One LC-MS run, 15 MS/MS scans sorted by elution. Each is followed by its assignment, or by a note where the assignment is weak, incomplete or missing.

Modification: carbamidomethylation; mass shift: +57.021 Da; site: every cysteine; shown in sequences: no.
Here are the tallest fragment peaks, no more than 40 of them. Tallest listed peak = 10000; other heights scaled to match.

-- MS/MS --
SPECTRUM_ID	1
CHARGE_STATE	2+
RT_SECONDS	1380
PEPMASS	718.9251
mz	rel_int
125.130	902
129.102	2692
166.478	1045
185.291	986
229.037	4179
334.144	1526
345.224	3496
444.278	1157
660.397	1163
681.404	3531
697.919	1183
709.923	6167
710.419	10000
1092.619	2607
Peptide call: KPASPARRLDLRG
Chance of being right: 60%
Runners-up: anything else, 40%
Fragment matches:
345.224,y3
681.404,b12++
709.923,parent-H2O++
710.419,parent-NH3++
1092.619,b10

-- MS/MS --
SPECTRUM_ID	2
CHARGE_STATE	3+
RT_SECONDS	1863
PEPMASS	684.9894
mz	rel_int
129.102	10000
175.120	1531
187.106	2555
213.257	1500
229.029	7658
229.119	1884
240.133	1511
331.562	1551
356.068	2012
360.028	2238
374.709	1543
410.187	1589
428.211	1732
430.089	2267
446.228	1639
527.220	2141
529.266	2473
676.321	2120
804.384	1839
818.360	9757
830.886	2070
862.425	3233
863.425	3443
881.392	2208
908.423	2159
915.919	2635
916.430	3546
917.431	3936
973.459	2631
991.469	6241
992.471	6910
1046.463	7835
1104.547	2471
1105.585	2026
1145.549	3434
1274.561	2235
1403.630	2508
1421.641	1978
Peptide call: KQSNASSDVEVEEKETSVS
Chance of being right: 90%
Chemical formula: C82H137N23O38
Monoisotopic mass: 2051.9495 Da
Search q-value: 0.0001
Taxon: Homo sapiens
Residues the ladder does not order: K1-A5, S6-D8, K14-E15, T16-S19
Fragment matches:
187.106,y2-H2O
240.133,b2-NH3
529.266,b5
818.360,b8
830.886,b15++
908.423,y8
915.919,b17-H2O++
916.430,b17-NH3++
917.431,b9
1046.463,b10
1145.549,b11
1274.561,b12
1403.630,b13

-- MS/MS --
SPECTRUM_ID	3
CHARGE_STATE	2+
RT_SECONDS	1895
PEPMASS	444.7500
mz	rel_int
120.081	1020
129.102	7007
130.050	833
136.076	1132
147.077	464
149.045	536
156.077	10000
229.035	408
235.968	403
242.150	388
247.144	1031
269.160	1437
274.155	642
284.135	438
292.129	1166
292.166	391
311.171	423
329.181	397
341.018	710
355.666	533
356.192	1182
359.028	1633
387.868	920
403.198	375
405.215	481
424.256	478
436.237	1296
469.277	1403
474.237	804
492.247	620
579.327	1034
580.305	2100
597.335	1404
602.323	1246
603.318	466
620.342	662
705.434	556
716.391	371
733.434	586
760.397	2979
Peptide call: KYQLSIH
Chance of being right: 99%
Chemical formula: C41H65N11O11
Monoisotopic mass: 887.4865 Da
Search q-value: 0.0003
Residues the ladder does not order: none
Fragment matches:
136.076,Imm-Y
156.077,y1
242.150,int. QL
269.160,y2
274.155,b2-H2O
292.129,int. YQ
292.166,b2
311.171,int. QLS-H2O
329.181,int. QLS
356.192,y3
403.198,b3-NH3
405.215,int. YQL
436.237,parent-NH3++
469.277,y4
492.247,int. YQLS
579.327,y5-H2O
580.305,y5-NH3
597.335,y5
603.318,b5-NH3
620.342,b5
716.391,b6-NH3
760.397,y6

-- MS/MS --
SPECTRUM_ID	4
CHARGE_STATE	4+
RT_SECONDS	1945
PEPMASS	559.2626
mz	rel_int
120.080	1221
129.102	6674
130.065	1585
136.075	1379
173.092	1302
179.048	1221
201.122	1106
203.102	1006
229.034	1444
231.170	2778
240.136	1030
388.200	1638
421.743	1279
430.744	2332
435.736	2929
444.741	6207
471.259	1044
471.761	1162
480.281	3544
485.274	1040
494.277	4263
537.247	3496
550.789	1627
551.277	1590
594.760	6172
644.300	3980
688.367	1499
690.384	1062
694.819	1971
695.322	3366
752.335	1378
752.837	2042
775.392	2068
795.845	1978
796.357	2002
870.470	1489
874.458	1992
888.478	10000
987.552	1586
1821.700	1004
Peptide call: KVEWTSDTVDNEHMGRRSS
Chance of being right: 90%
Chemical formula: C91H144N30O34S
Monoisotopic mass: 2233.0182 Da
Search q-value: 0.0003
Taxon: Homo sapiens
Residues the ladder does not order: K1-T5, N11-S19
Fragment matches:
537.247,y9++
594.760,y10++
644.300,y11++
694.819,y12++
752.335,y13++
752.837,y13++ 13C
795.845,y14++

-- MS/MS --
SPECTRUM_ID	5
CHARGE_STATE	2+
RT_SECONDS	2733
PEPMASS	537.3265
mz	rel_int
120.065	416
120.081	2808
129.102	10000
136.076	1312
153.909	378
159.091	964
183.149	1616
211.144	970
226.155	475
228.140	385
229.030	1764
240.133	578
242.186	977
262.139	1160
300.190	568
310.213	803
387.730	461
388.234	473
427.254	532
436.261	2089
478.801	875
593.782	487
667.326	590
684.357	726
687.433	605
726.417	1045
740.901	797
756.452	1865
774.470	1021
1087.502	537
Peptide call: KGRVFVSPLA
Chance of being right: 90%
Chemical formula: C50H84N14O12
Monoisotopic mass: 1072.6393 Da
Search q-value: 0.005
Taxon: Homo sapiens
Residues the ladder does not order: K1-V6, L9-A10
Fragment matches:
120.081,Imm-F
300.190,y3
387.730,b7++
427.254,b8-H2O++
436.261,b8++
687.433,b6
756.452,b7-H2O
774.470,b7

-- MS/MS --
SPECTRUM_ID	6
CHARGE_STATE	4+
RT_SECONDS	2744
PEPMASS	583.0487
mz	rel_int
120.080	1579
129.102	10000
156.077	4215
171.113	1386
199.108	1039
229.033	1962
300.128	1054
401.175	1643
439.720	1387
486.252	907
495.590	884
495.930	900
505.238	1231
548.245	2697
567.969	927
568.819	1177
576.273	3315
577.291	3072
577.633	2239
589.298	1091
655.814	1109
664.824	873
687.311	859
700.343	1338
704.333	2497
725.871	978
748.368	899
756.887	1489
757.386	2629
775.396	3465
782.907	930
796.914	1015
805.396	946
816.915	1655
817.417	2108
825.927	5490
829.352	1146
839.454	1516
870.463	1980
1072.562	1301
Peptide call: KERQEAEEAKEALLQASRDQ
Chance of being right: 90%
Chemical formula: C95H161N31O37
Monoisotopic mass: 2328.1670 Da
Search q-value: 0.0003
Taxon: Homo sapiens
Residues the ladder does not order: K1-E11, S17-Q20
Fragment matches:
401.175,y3-NH3
505.238,y4
576.273,y5
664.824,b11++
687.311,y6-NH3
700.343,b12++
704.333,y6
748.368,b13-NH3++
756.887,b13++
757.386,b13++ 13C
817.417,y7

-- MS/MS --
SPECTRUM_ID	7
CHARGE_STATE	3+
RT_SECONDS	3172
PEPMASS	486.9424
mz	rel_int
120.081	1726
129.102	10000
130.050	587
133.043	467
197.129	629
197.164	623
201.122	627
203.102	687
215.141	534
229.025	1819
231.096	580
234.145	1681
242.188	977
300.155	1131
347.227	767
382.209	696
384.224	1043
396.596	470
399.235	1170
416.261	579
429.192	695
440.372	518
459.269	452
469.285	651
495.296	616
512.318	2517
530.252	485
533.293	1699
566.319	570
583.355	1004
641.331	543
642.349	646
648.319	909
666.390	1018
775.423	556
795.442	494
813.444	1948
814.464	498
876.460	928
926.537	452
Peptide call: KAAQLATEIADIKS
Chance of being right: 99%
Chemical formula: C63H111N17O22
Monoisotopic mass: 1457.8090 Da
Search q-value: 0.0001
Taxon: Homo sapiens
Residues the ladder does not order: K1-Q4, A10-D11, K13-S14
Fragment matches:
234.145,y2
300.155,int. IAD
347.227,y3
382.209,b4-NH3
384.224,int. AAQL
399.235,b4
495.296,b5-NH3
512.318,b5
533.293,y5
583.355,b6
666.390,b7-H2O
775.423,y7
795.442,b8-H2O
813.444,b8
876.460,y8
926.537,b9

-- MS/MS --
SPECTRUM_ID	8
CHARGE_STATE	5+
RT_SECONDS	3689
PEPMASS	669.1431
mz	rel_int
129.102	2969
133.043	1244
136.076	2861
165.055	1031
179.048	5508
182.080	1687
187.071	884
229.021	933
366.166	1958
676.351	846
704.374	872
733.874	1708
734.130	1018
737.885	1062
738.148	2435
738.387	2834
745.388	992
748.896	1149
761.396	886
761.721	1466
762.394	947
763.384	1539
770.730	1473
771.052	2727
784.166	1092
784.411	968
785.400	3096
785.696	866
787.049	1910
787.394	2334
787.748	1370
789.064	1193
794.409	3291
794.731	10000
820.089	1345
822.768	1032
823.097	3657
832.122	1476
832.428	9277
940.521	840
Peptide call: KTRDLHIQSHISENRDEVEAVKNLYPSY
Chance of being right: 60%
Runners-up: anything else, 40%
Fragment matches:
136.076,Imm-Y
182.080,y1
366.166,y3
763.384,b19+++
787.049,b20+++
820.089,b21+++

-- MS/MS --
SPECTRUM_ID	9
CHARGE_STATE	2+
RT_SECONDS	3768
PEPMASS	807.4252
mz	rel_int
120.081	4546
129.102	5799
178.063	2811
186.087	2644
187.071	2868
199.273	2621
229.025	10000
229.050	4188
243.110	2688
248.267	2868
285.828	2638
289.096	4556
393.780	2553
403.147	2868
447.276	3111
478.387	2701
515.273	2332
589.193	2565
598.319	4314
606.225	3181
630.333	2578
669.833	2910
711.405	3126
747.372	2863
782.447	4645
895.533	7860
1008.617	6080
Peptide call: KQLNNLALLCQNQG
Chance of being right: 90%
Chemical formula: C67H116N22O22S
Monoisotopic mass: 1612.8355 Da
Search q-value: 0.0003
Residues the ladder does not order: K1-N5, C10-G14
Fragment matches:
186.087,y2-H2O
187.071,y2-NH3
589.193,y5-NH3
598.319,b5
606.225,y5
711.405,b6
782.447,b7
895.533,b8
1008.617,b9

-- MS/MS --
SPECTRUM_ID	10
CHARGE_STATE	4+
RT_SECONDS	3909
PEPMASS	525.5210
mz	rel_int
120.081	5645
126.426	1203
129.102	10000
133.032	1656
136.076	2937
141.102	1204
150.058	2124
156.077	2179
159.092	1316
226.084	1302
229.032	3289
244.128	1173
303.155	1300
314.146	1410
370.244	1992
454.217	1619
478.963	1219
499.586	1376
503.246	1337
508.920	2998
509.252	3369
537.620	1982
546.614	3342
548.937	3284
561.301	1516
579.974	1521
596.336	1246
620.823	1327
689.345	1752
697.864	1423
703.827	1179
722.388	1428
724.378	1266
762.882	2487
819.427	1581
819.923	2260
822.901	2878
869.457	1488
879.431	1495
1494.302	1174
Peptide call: KDPKYREWHHFLVVNM
Chance of being right: 90%
Chemical formula: C98H143N27O23S
Monoisotopic mass: 2098.0571 Da
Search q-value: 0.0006
Taxon: Homo sapiens
Residues the ladder does not order: K1-D2, P3-H9, V13-N15
Fragment matches:
120.081,Imm-F
136.076,Imm-Y
150.058,y1
159.092,Imm-W
244.128,b2
508.920,b11+++
509.252,b11+++ 13C
546.614,b12+++
620.823,b9++
689.345,b10++
722.388,y6
762.882,b11++
819.427,b12++
819.923,b12++ 13C

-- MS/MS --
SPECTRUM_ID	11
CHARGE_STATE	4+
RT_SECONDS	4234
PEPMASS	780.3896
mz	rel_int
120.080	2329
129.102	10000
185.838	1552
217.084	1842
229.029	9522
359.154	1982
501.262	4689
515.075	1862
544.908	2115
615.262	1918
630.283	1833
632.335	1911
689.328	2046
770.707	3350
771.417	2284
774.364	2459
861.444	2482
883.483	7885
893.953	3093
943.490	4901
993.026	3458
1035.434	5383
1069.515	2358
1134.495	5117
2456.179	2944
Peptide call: KDAGFLSYKDHLPVSQVVVGDTDRQGSEA
Chance of being right: 60%
Runners-up: anything else, 40%
Fragment matches:
120.080,Imm-F
630.283,y6-NH3
632.335,b6
774.364,y15++
893.953,b16++
943.490,b17++
993.026,b18++
1035.434,y10
1134.495,y11

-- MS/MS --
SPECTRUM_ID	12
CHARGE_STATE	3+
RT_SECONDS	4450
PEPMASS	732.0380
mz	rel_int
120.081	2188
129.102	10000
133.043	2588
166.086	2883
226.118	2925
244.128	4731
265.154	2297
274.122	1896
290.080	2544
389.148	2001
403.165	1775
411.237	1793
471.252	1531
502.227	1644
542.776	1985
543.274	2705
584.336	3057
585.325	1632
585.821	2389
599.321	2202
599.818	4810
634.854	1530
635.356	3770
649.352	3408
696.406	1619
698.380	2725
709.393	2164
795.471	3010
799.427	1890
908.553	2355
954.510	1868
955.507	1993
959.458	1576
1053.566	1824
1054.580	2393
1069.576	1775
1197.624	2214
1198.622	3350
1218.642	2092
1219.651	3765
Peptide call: KGGIDINTCNQNGLNALHLAA
Chance of being right: 90%
Chemical formula: C91H152N30O31S
Monoisotopic mass: 2193.0960 Da
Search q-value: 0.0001
Taxon: Homo sapiens
Residues the ladder does not order: K1-D5, N10-L14, N15-L17, H18-A21
Fragment matches:
133.043,Imm-C(cam)
226.118,b3-NH3
411.237,y4
471.252,b5
584.336,b6
698.380,b7
709.393,y7
799.427,b8
959.458,b9
Apparently also in the isolation window: KDPNKLVLCEVF, 2+, precursor 731.39. Ions: y1 166.086, b2 244.128, y2 265.154, b7 795.471, b8 908.553, b10 1197.624, y10 1218.642

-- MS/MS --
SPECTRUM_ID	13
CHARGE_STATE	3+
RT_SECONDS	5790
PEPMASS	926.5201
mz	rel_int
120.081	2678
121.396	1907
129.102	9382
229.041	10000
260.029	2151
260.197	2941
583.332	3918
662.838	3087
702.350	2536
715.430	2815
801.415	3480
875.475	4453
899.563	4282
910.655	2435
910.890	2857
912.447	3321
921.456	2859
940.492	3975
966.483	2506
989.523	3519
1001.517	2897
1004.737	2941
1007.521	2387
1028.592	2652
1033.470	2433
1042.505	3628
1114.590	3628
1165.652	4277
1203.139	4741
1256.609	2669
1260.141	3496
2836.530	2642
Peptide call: KSKDDQVTVIGAGVTLHEALAAAELLK
Chance of being right: 90%
Chemical formula: C122H209N33O40
Monoisotopic mass: 2776.5335 Da
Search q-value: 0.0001
Taxon: Homo sapiens
Residues the ladder does not order: K1-Q6, T8-V9, G11-L16, A19-L20, A21-E24, L26-K27
Fragment matches:
129.102,y1-H2O
260.197,y2
583.332,y11++
702.350,b6
715.430,y7
801.415,b7
875.475,b17++
899.563,y9
1001.517,b9
1028.592,y10
1114.590,b10
1165.652,y11
1203.139,b24++

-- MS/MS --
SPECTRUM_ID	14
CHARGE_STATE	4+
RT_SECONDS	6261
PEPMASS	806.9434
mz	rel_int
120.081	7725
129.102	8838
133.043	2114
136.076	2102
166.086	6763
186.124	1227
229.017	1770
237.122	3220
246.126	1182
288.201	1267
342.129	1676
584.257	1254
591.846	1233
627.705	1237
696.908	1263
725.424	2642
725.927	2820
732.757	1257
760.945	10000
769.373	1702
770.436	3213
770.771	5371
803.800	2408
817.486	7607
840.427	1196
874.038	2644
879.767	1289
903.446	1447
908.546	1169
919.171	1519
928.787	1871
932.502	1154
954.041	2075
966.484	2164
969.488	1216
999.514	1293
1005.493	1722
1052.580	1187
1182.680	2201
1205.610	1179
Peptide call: KILVAEGTRDVPIGAIICITVGKPEDIEAF
Chance of being right: 90%
Chemical formula: C145H242N36O44S
Monoisotopic mass: 3223.7526 Da
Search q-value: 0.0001
Taxon: Homo sapiens
Residues the ladder does not order: K1-V11, P12-I13, T20-V21, G22-E28
Fragment matches:
120.081,Imm-F
133.043,Imm-C(cam)
166.086,y1
186.124,int. GK
237.122,y2
342.129,int. PED
584.257,int. PEDIE
591.846,b11++
696.908,b13++
725.424,b14++
725.927,b14++ 13C
760.945,b15++
817.486,b16++
874.038,b17++
954.041,b18++
1005.493,y9
1052.580,b20-NH3++
1182.680,b11
1205.610,y11

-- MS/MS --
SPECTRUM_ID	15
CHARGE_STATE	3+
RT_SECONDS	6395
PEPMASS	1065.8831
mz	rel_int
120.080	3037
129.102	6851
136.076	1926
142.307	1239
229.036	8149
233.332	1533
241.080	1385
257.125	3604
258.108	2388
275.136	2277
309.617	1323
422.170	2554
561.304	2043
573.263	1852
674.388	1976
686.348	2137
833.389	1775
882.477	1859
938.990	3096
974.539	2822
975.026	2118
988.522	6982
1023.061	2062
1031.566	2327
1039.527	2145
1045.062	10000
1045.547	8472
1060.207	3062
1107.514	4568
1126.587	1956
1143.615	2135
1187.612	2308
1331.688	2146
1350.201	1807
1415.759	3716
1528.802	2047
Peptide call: KFDGILGMAYPRISVNNVLPVFDNLM(+15.99)QQ
Chance of being right: 90%
Chemical formula: C144H227N37O41S2
Monoisotopic mass: 3194.6257 Da
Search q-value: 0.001
Taxon: Homo sapiens
Residues the ladder does not order: K1-I5, G7-N17, P20-L25
Fragment matches:
120.080,Imm-F
136.076,Imm-Y
257.125,y2-H2O
258.108,y2-NH3
275.136,y2
422.170,y3
561.304,b5
573.263,int. PVFDN
674.388,b6
686.348,int. PVFDNL
938.990,b17++
988.522,b18++
1045.062,b19++
1060.207,parent-NH3+++
1107.514,y9
1331.688,b12-H2O

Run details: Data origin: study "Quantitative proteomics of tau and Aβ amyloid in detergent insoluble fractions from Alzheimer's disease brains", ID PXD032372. The analysed material came from Homo sapiens. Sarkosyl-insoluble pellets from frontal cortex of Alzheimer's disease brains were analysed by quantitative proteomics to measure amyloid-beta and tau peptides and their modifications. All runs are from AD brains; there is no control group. Sample details: material: frontal cortex; clinical group: Alzheimer's disease. Proteins were proteolysed with Lys-N. Instrument: Orbitrap Eclipse, HCD.